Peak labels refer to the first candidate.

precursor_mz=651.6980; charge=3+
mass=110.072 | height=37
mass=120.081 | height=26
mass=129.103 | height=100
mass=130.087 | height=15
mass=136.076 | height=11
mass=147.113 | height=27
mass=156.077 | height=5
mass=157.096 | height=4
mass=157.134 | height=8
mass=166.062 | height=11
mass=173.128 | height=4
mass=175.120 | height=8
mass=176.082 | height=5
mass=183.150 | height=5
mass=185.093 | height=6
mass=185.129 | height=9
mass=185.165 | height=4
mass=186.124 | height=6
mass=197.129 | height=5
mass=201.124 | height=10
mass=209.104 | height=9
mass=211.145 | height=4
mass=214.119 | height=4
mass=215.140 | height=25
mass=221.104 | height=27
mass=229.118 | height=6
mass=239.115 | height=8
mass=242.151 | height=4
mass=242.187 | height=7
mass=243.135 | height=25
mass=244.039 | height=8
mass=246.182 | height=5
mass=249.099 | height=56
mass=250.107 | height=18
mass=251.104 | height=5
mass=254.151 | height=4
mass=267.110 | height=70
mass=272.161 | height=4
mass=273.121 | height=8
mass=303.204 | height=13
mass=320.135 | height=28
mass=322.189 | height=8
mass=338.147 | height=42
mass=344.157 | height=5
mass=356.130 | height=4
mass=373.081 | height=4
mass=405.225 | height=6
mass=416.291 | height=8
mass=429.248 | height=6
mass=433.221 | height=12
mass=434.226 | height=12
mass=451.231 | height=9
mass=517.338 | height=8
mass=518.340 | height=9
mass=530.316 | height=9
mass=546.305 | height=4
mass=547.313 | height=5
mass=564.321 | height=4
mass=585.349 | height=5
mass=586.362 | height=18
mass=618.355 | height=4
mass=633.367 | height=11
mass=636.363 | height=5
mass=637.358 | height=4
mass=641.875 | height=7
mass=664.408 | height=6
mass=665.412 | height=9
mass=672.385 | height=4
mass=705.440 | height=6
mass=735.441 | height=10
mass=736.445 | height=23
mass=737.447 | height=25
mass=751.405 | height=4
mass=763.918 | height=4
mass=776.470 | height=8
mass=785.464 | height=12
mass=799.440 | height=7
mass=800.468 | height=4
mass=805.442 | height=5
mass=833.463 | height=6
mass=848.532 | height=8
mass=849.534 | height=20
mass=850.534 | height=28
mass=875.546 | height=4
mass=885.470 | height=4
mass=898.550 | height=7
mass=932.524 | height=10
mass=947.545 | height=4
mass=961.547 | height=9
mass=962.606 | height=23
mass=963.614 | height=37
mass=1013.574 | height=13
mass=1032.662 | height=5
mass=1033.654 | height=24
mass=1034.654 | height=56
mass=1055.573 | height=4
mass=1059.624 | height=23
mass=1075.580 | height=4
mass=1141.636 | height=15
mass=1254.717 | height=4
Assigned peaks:
- 129.103: y1-H2O
- 130.087: y1-NH3
- 147.113: y1
- 186.124: y2-H2O
- 215.140: a2
- 243.135: b2
- 429.248: y4
- 585.349: y5
- 763.918: y14^2+
- 785.464: y7
- 799.440: y15^2+
- 898.550: y8
- 1013.574: y9
- 1141.636: y10
- 1254.717: y11
Best match: LEIASNALQDLSLRPQGK
Estimated confidence: fairly confident
Chemical formula: C84H145N25O28 | Theoretical neutral mass: 1952.0691 Da | Matched intensity: 21% | Residues whose order the peaks leave open: L1-E2, S5-A7, S12-L13, P15-G17

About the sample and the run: Enzymatic digestion was performed using trypsin. Fragmentation type: HCD.